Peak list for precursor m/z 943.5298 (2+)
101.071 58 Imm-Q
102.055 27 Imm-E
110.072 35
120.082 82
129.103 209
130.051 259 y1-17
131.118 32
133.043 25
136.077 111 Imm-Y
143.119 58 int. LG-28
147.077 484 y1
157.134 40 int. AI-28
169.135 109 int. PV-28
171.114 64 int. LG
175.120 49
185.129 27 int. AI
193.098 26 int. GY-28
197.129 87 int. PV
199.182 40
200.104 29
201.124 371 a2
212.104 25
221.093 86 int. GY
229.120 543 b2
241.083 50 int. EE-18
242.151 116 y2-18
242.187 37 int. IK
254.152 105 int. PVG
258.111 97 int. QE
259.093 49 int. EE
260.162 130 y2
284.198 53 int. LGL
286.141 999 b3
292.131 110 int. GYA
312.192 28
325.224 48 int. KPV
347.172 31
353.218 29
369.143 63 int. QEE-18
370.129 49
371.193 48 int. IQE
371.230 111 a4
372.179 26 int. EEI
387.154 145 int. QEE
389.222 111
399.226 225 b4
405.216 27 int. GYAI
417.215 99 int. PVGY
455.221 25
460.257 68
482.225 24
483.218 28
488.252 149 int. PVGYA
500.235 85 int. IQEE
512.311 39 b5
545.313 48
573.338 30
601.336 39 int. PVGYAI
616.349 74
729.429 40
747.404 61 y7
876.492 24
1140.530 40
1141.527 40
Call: DLGLIQEEIKPVGYAIQ
Conf.: 0.60
Other contenders: something else [0.40]
Precursor neutral mass: 1885.045 Da

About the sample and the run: The study's record names Rattus norvegicus and Clonorchis sinensis. Proteome characterisation of adult Clonorchis sinensis liver flukes, a carcinogenic parasite, to find excretory-secretory products, tegument proteins and outer surface proteins. Three fractions were each analysed once: 6-h culture supernatant, sequentially extracted tegument, and surface-biotinylated proteins purified by streptavidin. Sample details: time: adult stage. Proteins were digested with trypsin. The mass spectrometer used for acquisition was LTQ Orbitrap Elite.